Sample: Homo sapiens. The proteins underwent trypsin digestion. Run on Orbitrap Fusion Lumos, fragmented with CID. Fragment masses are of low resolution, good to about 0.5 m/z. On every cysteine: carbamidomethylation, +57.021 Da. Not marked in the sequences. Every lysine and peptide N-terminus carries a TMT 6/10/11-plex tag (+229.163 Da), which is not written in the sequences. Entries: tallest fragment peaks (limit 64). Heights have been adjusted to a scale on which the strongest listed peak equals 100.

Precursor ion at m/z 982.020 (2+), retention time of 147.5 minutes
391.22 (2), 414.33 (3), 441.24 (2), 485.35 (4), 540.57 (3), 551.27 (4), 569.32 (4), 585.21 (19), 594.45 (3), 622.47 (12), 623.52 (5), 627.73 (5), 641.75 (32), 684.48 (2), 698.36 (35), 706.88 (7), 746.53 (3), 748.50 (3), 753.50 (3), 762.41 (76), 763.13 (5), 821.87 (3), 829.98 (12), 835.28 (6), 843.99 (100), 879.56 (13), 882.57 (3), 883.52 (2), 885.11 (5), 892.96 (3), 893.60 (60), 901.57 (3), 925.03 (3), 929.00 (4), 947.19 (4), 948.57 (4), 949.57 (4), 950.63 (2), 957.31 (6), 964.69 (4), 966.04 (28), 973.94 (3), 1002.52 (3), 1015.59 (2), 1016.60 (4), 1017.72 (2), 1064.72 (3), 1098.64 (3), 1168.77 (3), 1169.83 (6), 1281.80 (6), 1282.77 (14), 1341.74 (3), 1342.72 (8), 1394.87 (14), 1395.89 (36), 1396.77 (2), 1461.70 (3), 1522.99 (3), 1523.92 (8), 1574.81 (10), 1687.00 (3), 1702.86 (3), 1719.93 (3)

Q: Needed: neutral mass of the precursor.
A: The value is 1962.025 Da, the product of (m/z − 1.00728) and 2.

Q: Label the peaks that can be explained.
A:
| m/z | ion |
|---|---|
| 762.41 | b12++ |
| 698.36 | b11++ |
| 641.75 | b10++ |
| 585.21 | b9++ |
| 1394.87 | b11 |
| 622.47 | b4 |
| 1281.80 | b10 |
| 623.52 | b4 iso1 |
| 569.32 | y4 |
| 485.35 | b3 |
| 551.27 | y4-H2O |
| 1168.77 | b9 |
| 1341.74 | y11 |
| 1461.70 | y12-NH3 |
| 882.57 | b6 |
| 414.33 | b2 |
| 594.45 | a4 |
| 1522.99 | b12 |
| 441.24 | y3 |

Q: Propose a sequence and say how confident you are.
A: {"AIAHPYSQALIQYVC": 0.99}

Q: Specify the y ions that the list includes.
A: y3, y4 and y11.

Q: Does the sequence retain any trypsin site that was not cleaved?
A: No missed sites.